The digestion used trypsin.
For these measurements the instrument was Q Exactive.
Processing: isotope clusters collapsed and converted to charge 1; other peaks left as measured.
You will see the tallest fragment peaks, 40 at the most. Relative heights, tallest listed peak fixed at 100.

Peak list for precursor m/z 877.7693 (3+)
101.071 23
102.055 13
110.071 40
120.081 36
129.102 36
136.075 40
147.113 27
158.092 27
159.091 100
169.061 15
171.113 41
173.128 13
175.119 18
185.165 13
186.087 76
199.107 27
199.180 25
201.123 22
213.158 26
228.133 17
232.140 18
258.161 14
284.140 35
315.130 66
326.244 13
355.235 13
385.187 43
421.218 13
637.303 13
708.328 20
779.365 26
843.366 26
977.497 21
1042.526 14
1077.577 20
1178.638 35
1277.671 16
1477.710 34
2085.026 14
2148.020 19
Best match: TPWVTEQLAQHEGIVVAATDYM(ox)R (prob. 90%)
Elemental formula: C116H179N31O37S; Error: +2.3 ppm; Backbone bonds with an ion: 6 of 22
Annotated peaks:
175.119 y1
843.366 y7
2148.020 y19
199.107 b2
385.187 b3
1477.710 b13
158.092 y1-NH3
421.218 y3-CH4SO
708.328 y6-CH4SO
779.365 y7-CH4SO
171.113 a2
101.071 Imm-Q
102.055 Imm-E
110.071 Imm-H
136.075 Imm-Y
159.091 Imm-W